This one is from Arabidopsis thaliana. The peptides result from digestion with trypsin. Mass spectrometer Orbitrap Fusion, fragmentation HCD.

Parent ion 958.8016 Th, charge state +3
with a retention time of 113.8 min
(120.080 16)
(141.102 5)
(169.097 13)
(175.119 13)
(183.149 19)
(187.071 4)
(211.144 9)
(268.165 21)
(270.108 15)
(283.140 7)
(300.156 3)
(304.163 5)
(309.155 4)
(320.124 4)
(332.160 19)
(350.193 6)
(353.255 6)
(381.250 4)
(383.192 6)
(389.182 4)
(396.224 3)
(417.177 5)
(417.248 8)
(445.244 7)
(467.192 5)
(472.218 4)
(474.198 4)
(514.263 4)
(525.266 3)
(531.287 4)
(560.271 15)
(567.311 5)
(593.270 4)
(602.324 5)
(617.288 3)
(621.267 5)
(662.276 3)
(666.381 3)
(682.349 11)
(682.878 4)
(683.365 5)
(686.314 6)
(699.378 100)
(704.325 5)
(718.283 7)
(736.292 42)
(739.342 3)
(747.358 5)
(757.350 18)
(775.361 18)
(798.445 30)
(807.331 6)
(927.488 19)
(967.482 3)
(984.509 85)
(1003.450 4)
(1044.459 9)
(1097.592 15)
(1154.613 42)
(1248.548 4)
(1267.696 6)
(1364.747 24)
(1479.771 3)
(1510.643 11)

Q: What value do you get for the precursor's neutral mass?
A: 2873.383 Da, found by subtracting 1.00728 from the m/z and multiplying the difference by 3.

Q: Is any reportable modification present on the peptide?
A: No modifications to list.

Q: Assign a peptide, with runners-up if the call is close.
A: PAYLDGSAPGDFGFDPLGLGEVPANLER (confidence 99%)

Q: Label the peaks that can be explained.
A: immonium F (120.080); a2 (141.102); b2 (169.097); y1 (175.119); internal PL-CO (183.149); internal GE (187.071); internal PL (211.144); internal PLG (268.165); internal PGD (270.108); internal PAN (283.140); internal LGE (300.156); y2 (304.163); internal GDF (320.124); b3 (332.160); y6++ (350.193); internal PLGL (381.250); internal DPLG (383.192); internal PANL (396.224); internal PGDF (417.177); y3 (417.248); b4 (445.244); internal DFGF (467.192); internal PGDFG (474.198); y4-NH3 (514.263); internal PANLE (525.266); y4 (531.287); b5 (560.271); internal PLGLGE (567.311); y5 (602.324); b6 (617.288); internal PGDFGF (621.267); y6-NH3 (682.349); y13++ (682.878); b7-H2O (686.314); y6 (699.378); b7 (704.325); b8-H2O (757.350); b8 (775.361); y7 (798.445); y8 (927.488); y9-NH3 (967.482); y9 (984.509); b11 (1044.459); y10 (1097.592); y11 (1154.613); b13 (1248.548); y12 (1267.696); y13 (1364.747); y14 (1479.771); b15 (1510.643)

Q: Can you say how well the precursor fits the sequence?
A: Taking 958.8030 as the calculated m/z, the error equals -1.5 ppm.

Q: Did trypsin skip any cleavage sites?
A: No missed cleavages.